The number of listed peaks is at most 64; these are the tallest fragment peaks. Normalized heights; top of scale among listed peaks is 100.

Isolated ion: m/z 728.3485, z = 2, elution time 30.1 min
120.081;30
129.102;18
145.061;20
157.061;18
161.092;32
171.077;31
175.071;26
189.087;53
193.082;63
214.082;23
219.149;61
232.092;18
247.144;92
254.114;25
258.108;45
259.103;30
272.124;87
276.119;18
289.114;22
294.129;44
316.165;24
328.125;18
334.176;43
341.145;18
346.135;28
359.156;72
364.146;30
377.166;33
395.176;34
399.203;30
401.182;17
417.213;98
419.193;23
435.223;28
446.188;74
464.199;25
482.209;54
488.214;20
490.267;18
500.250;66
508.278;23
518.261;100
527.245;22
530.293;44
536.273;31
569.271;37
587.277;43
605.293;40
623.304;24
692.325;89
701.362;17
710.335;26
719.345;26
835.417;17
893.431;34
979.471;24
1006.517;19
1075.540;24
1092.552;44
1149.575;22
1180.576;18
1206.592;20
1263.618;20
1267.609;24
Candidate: TSSSSIKGSSGLGGGSS
Reliability: almost certain
Modifications: none | Calculated monoisotopic mass: 1454.6849 Da | Precursor mass error: -1.7 ppm | Share of listed intensity explained: 30% | Cleavages seen: 10 of 16 | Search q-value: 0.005
Assigned peaks:
120.081;30 <?>
129.102;18 <?>
145.061;20 <?>
157.061;18 <?>
161.092;32 <a2>
171.077;31 <b2-H2O>
175.071;26 <y2-H2O>
189.087;53 <b2>
193.082;63 <y2>
214.082;23 <?>
219.149;61 <?>
232.092;18 <y3-H2O>
247.144;92 <?>
254.114;25 <?>
258.108;45 <b3-H2O>
259.103;30 <int(GGGS)>
272.124;87 <?>
276.119;18 <b3>
289.114;22 <y4-H2O>
294.129;44 <?>
316.165;24 <?>
328.125;18 <?>
334.176;43 <?>
341.145;18 <?>
346.135;28 <y5-H2O>
359.156;72 <?>
364.146;30 <y5>
377.166;33 <?>
395.176;34 <?>
399.203;30 <?>
401.182;17 <?>
417.213;98 <?>
419.193;23 <?>
435.223;28 <?>
446.188;74 <?>
464.199;25 <?>
482.209;54 <?>
488.214;20 <?>
490.267;18 <?>
500.250;66 <?>
508.278;23 <?>
518.261;100 <?>
527.245;22 <?>
530.293;44 <?>
536.273;31 <?>
569.271;37 <?>
587.277;43 <?>
605.293;40 <?>
623.304;24 <b15-H2O++>
692.325;89 <?>
701.362;17 <?>
710.335;26 <?>
719.345;26 <precursor-H2O++>
835.417;17 <b9>
893.431;34 <y11>
979.471;24 <b11>
1006.517;19 <y12>
1075.540;24 <?>
1092.552;44 <b12>
1149.575;22 <b13>
1180.576;18 <y14>
1206.592;20 <b14>
1263.618;20 <b15>
1267.609;24 <y15>

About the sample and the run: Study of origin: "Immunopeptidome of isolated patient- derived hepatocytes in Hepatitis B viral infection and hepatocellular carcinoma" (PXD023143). The sample was sourced from Homo sapiens. Experimental condition: extract: HLA-I bound peptides (immunoprecipitation). These peptides were analyzed without prior protease digestion. The spectra come from Orbitrap Fusion Lumos, and fragmentation was by HCD.